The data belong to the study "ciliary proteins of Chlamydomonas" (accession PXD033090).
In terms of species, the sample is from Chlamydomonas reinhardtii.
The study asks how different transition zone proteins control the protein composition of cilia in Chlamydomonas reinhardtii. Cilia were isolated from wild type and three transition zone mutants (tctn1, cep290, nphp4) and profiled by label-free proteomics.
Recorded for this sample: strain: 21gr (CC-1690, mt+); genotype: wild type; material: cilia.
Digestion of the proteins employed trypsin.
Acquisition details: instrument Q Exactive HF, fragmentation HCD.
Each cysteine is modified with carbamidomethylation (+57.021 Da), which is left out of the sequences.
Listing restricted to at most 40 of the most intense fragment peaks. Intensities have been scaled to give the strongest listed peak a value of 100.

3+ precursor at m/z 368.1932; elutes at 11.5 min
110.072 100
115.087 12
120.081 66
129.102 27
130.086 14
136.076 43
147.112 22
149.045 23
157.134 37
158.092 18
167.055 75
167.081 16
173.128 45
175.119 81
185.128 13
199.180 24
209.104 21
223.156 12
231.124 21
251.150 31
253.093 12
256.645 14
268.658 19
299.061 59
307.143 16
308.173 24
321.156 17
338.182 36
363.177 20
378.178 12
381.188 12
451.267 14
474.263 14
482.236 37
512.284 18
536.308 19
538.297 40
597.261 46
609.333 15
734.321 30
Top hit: LAAIHDSGYR, probability 99%
Calculated mass: 1101.5567 Da | Backbone bonds with an ion: 6 of 9 | From protein: Phosphodiesterase (CHLRE_02g143350v5, A0A2K3E413) | Stretches of unproven order: L1-A2, A3-I4, S7-G8
Labelled peaks:
| m/z | ion |
|---|---|
| 175.119 | y1 |
| 338.182 | y2 |
| 482.236 | y4 |
| 597.261 | y5 |
| 734.321 | y6 |
| 185.128 | b2 |
| 158.092 | y1-NH3 |
| 321.156 | y2-NH3 |
| 378.178 | y3-NH3 |
| 157.134 | a2 |
| 110.072 | Imm-H |
| 136.076 | Imm-Y |
Apparently also in the isolation window: DKHLASLYR [z=3] - b3 381.188, y3 451.267, y4 538.297, y5 609.333